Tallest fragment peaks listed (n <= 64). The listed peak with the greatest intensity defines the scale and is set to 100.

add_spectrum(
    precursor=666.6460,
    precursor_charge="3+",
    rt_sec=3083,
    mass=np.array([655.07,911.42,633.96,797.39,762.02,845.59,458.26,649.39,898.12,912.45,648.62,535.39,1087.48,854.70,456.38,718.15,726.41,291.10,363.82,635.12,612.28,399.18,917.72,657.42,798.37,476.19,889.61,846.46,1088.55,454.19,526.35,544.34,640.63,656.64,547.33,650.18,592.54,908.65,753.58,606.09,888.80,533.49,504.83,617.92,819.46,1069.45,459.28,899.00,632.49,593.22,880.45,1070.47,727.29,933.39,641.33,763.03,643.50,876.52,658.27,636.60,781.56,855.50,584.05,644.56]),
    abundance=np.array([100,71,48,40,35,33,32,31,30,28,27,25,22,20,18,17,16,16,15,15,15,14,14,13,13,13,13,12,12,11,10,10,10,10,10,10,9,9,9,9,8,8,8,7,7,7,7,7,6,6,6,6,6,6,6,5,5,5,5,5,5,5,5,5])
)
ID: [TMT6plex]-NNPGGGANPGGGTGNAGQSGQ
Posterior probability: 99%
Lower-ranked matches: none found
Modifications: a TMT 6/10/11-plex tag on the N-terminus
Elemental formula: C75[13C]4H125N28[15N]O32
Precursor mass error: +0.6 ppm
Share of listed intensity explained: 47%
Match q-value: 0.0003
Identified fragments:
m/z 291.10: y3
m/z 456.38: b8++
m/z 458.26: b2
m/z 459.28: b2 isotope
m/z 476.19: y5
m/z 533.49: b10++
m/z 547.33: y6
m/z 612.28: b4
m/z 718.15: y8
m/z 726.41: b6 or b15++
m/z 762.02: b16++
m/z 797.39: b7
m/z 798.37: b7 isotope
m/z 819.46: y9
m/z 845.59: b18-H2O++
m/z 854.70: b18++
m/z 898.12: b19++
m/z 911.42: b8
m/z 912.45: b8 isotope
m/z 933.39: y11
m/z 1069.45: y13-H2O
m/z 1087.48: y13
m/z 1088.55: y13 isotope

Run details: Taxon: Synechococcus elongatus PCC 7942 = FACHB-805. The sample: strain: PCC 7942; time: dawn; extract: insoluble pellet fraction. The proteins were cleaved with trypsin. MS/MS on Orbitrap Fusion Lumos, fragmentation by CID. The fragment scans are low resolution (about ±0.5 m/z).